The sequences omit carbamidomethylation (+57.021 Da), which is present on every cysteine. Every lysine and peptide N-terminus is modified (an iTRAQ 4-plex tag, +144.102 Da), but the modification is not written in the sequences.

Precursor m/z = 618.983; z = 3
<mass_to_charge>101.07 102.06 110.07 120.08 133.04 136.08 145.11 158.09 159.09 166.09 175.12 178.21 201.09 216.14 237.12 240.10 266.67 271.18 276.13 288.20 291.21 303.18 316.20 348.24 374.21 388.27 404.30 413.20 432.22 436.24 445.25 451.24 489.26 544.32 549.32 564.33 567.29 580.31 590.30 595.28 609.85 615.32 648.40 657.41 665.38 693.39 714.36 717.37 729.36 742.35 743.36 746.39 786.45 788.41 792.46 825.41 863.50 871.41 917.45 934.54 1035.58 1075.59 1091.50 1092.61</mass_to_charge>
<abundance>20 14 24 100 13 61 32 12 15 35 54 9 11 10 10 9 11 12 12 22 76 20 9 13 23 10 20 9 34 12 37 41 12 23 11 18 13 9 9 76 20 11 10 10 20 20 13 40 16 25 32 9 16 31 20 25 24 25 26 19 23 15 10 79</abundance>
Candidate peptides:
1) ASWEVAEICTLCK (almost certain)
PTMs: only the fixed ones | Calculated mass: 1853.9259 Da | Bonds covered: 11 of 12 | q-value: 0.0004 | From protein: Aflatoxin B1 aldehyde reductase member 2 (Akr7a2, Q8CG76) | Protein positions: 182-194
Assignments: 291.21 y1, 451.24 y2, 717.37 b5, 145.11 cleaved tag, 788.41 b6, 917.45 b7, 825.41 y5, 303.18 b2, 665.38 y4, 564.33 y3, 159.09 imm. W, 102.06 imm. E, 133.04 imm. C(cam), 489.26 b3, 216.14 b1, 413.20 y5++

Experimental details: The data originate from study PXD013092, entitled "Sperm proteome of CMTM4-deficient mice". The sample was obtained from Mus musculus. Sample conditions: material: sperm; itraq mix: Cmtm4 knockout and wild type. Proteolytic enzyme: trypsin. Instrument: Q Exactive.